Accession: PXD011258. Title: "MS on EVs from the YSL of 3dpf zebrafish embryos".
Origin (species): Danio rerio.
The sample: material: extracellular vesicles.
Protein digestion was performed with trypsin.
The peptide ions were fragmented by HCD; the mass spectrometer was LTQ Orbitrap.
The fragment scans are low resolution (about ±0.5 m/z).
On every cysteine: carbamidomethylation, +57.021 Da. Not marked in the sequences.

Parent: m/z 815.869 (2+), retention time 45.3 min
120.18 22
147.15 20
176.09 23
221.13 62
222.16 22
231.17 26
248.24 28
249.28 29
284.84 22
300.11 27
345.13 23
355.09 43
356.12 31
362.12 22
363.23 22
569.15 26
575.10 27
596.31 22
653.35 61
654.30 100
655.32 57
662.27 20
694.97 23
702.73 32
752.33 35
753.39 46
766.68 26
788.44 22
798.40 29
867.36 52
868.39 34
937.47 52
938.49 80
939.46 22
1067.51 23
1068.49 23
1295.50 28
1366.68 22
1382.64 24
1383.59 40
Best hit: FTSNNEAN[+0.9840]VGSFNTK, 0.85 / FTSNNEANVGSFN[+0.9840]TK, 0.10
Positional isomers that this scan does not fully resolve.
PTMs: deamidation on N8
Formula: C69H103N19O27
Explained intensity: 48%
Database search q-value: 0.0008
Order taken from the database: F1-T2, S11-F12
Fragment ions for the first candidate: 147.15 = y1, 248.24 = y2, 362.12 = y3, 596.31 = y5, 653.35 = y6, 752.33 = y7, 867.36 = y8, 938.49 = y9, 1067.51 = y10, 1295.50 = y12, 1382.64 = y13, 249.28 = b2, 1383.59 = b13, 345.13 = y3-NH3, 1366.68 = b13-NH3, 221.13 = a2, 231.17 = b2-H2O or y2-NH3, 868.39 = y8 M+1, 939.46 = y9 M+1